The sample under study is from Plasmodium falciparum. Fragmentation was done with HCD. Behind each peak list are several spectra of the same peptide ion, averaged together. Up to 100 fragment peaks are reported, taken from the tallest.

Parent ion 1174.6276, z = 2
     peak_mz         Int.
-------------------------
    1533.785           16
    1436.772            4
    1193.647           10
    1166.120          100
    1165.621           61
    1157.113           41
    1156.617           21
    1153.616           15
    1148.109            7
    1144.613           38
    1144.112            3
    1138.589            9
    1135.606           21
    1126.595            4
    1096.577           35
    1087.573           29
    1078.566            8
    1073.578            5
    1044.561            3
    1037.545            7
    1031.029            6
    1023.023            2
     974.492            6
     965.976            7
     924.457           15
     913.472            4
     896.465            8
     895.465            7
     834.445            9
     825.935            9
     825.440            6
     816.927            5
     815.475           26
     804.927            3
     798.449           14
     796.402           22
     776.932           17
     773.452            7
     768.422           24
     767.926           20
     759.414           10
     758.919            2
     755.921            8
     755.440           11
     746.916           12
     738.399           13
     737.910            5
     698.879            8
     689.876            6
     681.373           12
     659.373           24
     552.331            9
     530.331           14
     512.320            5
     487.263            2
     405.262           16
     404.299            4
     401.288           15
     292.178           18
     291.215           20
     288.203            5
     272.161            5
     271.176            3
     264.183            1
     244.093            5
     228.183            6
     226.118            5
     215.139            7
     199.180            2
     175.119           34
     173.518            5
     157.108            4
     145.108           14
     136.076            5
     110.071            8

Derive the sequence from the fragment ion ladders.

Precursor: m/z 1174.6276; charge: 2+; neutral mass: 2347.241 Da.

y ladder, starting at 19.018 for water plus a proton, read from the C-terminus:
y1 175.119: +156.101 = R
y2 288.203: +113.084 = L/I
y3 401.288: +113.085 = L/I
y4 530.331: +129.043 = E
y5 659.373: +129.042 = E
y6 815.475: +156.102 = R
Step from the last y ion to MH+: 1532.77 = residues not identified by this step

b fragments, read from the N-terminus, starting with one proton (1.007):
b1 292.178: +291.171 = F with the terminal +144.10
b2 405.262: +113.084 = L/I
b3 552.331: +147.069 = F
b4 681.373: +129.042 = E
b5 796.402: +115.029 = D
b6 924.457: +128.055 = Q
b7 1037.545: +113.088 = L/I
b8 1193.647: +156.102 = R
b(n) 1533.785: +340.138 = residues not identified by this step

From these steps alone: [+144.1021]-FLFEDQLR<340.138>REELLR. L is written for L/I.

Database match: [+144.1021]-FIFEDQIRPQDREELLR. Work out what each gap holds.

340.138: PQD, 340.138 by calculation
Whole peptide: calculated 2347.241 Da, measured 2347.241.

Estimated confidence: 0.99
Marked peaks: {"cleaved tag": 145.108, "y1-H2O": 157.108, "y1": 175.119, "int. PQ": 226.118, "int. DQ": 244.093, "a1": 264.183, "y2-NH3": 271.176, "y2": 288.203, "b1": 292.178, "y3": 401.288, "b2": 405.262, "y4-H2O": 512.320, "y4": 530.331, "b3": 552.331, "y5": 659.373, "b4": 681.373, "y12-H2O++": 767.926, "y12-NH3++": 768.422, "y12++": 776.932, "b5": 796.402, "y6-NH3": 798.449, "y6": 815.475, "y13-H2O++": 825.440, "y13-NH3++": 825.935, "y13++": 834.445, "a6": 896.465, "y7-NH3": 913.472, "b6": 924.457, "b14-NH3++": 965.976, "b14++": 974.492, "b15++": 1031.029, "b7": 1037.545, "b16-H2O++": 1078.566, "b16++": 1087.573, "y9-NH3": 1138.589, "precursor-H2O++": 1165.621, "precursor-NH3++": 1166.120, "b8": 1193.647, "b11": 1533.785}